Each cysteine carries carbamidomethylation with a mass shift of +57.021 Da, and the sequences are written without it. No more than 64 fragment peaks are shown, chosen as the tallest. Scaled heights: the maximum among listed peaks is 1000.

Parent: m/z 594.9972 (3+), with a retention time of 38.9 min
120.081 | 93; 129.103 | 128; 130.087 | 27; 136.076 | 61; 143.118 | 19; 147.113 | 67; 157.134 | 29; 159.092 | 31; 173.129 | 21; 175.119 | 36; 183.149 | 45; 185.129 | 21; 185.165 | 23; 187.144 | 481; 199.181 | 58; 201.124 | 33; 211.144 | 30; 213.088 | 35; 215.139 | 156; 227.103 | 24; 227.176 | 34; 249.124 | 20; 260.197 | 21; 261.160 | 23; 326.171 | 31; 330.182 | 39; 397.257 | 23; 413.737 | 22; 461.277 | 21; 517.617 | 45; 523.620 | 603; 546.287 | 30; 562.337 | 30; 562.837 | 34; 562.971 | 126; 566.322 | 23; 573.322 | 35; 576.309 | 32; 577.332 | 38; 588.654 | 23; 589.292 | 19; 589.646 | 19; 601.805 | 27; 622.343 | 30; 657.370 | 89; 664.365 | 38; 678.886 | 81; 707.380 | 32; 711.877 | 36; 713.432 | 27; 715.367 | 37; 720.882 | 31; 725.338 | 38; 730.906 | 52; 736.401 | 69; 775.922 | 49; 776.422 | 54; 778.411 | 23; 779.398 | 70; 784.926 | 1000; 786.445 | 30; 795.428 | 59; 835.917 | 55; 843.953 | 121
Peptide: TIPDLTFQLNDKHLK
P(correct): 99%
Formula: C81H131N21O24
Intensity explained: 64%
Backbone bonds with an ion: 7 of 14
Neutral mass: 1781.970 Da
Residues whose order the peaks leave open: T1-I2, T6-K12
Fragment assignments: 147.113 (y1), 260.197 (y2), 397.257 (y3), 622.343 (y10^2), 678.886 (y11^2), 736.401 (y12^2), 784.926 (y13^2), 523.620 (y13^3), 215.139 (b2), 129.103 (y1-H2O), 130.087 (y1-NH3), 775.922 (y13-H2O^2), 187.144 (a2), 183.149 (int. IP-CO), 211.144 (int. IP), 213.088 (int. PD), 249.124 (int. TF), 326.171 (int. IPD), 120.081 (immonium F), 776.422 (y13-H2O^2 13C)

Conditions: Sample conditions: run type: standard. The peptide ions were fragmented by HCD. The sample consists of synthetic peptides.